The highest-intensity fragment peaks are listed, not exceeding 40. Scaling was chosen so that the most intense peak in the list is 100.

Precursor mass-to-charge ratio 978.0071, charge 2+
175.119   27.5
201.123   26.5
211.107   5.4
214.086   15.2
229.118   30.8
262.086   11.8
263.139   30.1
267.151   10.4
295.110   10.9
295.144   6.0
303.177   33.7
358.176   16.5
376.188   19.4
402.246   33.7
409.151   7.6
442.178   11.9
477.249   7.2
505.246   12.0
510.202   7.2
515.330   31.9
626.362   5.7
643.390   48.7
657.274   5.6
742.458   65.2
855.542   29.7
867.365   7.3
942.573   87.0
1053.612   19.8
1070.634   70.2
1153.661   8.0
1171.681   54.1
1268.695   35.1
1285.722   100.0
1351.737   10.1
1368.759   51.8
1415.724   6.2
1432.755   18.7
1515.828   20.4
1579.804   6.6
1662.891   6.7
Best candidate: EVFFM[Oxidation]NTQSIVQLVQR - near certain, 99%
Elemental formula: C87H139N23O26S
Precursor error: +0.7 ppm
Explained intensity: 93%
Backbone bonds with an ion: 14 of 15
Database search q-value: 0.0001
Precursor neutral mass: 1954.000 Da
Labelled peaks: 175.119 -> y1, 201.123 -> a2, 211.107 -> b2-18, 229.118 -> b2, 262.086 -> internal M[Oxidation]N, 267.151 -> internal FF-28, 295.110 -> internal FM[Oxidation], 295.144 -> internal FF, 303.177 -> y2, 358.176 -> b3-18, 376.188 -> b3, 402.246 -> y3, 409.151 -> internal FM[Oxidation]N, 442.178 -> internal FFM[Oxidation], 505.246 -> b4-18, 510.202 -> internal FM[Oxidation]NT, 515.330 -> y4, 626.362 -> y5-17, 643.390 -> y5, 742.458 -> y6, 855.542 -> y7, 867.365 -> b7-18, 942.573 -> y8, 1053.612 -> y9-17, 1070.634 -> y9, 1153.661 -> y10-18, 1171.681 -> y10, 1268.695 -> y11-17, 1285.722 -> y11, 1368.759 -> y12-64, 1415.724 -> y12-17, 1432.755 -> y12, 1515.828 -> y13-64, 1662.891 -> y14-64

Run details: The sample material stems from Homo sapiens. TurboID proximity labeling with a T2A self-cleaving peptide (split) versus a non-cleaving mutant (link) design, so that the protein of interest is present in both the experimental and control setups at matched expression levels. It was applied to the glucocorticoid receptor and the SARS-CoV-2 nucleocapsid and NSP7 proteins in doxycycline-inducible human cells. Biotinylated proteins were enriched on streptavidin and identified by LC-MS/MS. Experimental condition: material: cells; extract: streptavidin pull-down of biotinylated proteins. The peptides come from proteins digested with trypsin. Instrument: Q Exactive HF. Fragment peaks have been charge-reduced to 1+ wherever their charge could be determined.